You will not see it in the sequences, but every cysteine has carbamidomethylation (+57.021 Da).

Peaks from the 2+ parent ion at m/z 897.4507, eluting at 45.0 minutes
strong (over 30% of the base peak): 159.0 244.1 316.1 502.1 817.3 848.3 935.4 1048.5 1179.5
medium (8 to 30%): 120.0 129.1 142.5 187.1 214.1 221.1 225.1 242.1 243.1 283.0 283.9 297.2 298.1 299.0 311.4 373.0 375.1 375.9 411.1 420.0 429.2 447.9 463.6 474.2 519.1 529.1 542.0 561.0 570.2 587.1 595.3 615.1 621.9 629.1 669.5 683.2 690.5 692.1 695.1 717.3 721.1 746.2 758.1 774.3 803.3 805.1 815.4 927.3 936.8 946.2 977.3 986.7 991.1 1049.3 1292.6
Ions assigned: 244.1 y2 +PK | 570.2 y5 +LNV | 717.3 y6 +F | 848.3 y7 +M | 935.4 y8 +S | 1048.5 y9 +L | 1179.5 y10 +M | 1292.6 y11 +L | 187.1 b2 +DA | 373.0 b3 +W | 502.1 b4 +E | 615.1 b5 +L | 746.2 b6 +M | 474.2 a4 | 587.1 a5 | 120.0 imm. F | 1049.3 y9 isotope
Proposed sequence: DAWELMLSMFLNVPK
Reliability: 0.99
Theoretical neutral mass: 1792.8892 Da | Share of listed intensity explained: 35% | Cleavages seen: 10 of 14 | Organism: Drosophila melanogaster | Observed mass: 1792.887 Da | Residues whose order the peaks leave open: D1-A2, L11-V13, P14-K15

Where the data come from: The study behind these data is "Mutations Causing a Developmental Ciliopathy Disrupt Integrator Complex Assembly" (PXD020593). The study's record names Drosophila melanogaster and Homo sapiens. Recorded for this sample: strain: S2. Protein cleavage by trypsin. The mass spectrometer used for acquisition was Orbitrap Fusion. Expect fragment mass errors of up to 0.5 m/z.